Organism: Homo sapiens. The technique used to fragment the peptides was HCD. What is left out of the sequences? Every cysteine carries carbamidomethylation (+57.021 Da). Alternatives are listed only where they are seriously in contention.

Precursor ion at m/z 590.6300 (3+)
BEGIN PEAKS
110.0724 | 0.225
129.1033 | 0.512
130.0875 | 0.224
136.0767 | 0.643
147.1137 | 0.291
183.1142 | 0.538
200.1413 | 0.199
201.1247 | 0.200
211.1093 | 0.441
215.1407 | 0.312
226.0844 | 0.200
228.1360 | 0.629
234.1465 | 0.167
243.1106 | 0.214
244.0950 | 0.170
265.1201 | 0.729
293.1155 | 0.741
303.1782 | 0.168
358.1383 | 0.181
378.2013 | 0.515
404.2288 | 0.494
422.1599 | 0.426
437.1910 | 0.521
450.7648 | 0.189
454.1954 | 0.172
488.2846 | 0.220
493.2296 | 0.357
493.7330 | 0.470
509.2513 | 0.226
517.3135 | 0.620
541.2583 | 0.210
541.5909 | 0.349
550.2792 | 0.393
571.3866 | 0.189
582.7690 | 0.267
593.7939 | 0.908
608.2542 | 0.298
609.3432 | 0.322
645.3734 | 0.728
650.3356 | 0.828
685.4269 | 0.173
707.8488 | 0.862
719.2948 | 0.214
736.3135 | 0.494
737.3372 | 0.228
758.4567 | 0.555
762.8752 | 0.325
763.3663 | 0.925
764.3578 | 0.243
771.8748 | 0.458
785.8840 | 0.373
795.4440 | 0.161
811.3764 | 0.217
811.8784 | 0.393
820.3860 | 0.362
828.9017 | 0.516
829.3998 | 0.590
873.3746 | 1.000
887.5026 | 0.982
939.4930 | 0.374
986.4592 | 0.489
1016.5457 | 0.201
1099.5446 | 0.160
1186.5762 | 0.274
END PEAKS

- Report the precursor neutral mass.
  1768.868 Da, obtained as 3 × (m/z − 1.00728).

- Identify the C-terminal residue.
  The residue is lysine (K).

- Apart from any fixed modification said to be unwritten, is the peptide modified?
  No.

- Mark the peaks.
  imm H at 110.0724, y1-H2O+ at 129.1033, y1-NH3+ at 130.0875, y1+ at 147.1137, LS-H2O internal at 183.1142, a2+ at 200.1413, LS internal at 201.1247, b2-NH3+ at 211.1093, b2+ at 228.1360, y2+ at 234.1465, NQ internal at 243.1106, QD internal at 244.0950, NQD internal at 358.1383, y4+ at 378.2013, y8++ at 437.1910, b4-NH3+ at 454.1954, y5+ at 493.2296, y9++ at 493.7330, y10++ at 550.2792, y11++ at 593.7939, y6+ at 608.2542, y12++ at 650.3356, y13++ at 707.8488, y7-NH3+ at 719.2948, y7+ at 736.3135, y14-H2O++ at 762.8752, y14-NH3++ at 763.3663, y14++ at 771.8748, y15-NH3++ at 820.3860, y15++ at 828.9017, y15++ 13C at 829.3998, y8+ at 873.3746, y9+ at 986.4592, y10+ at 1099.5446, y11+ at 1186.5762

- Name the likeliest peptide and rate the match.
  1. LNQDLSILHQDDGSSK	confident, 99%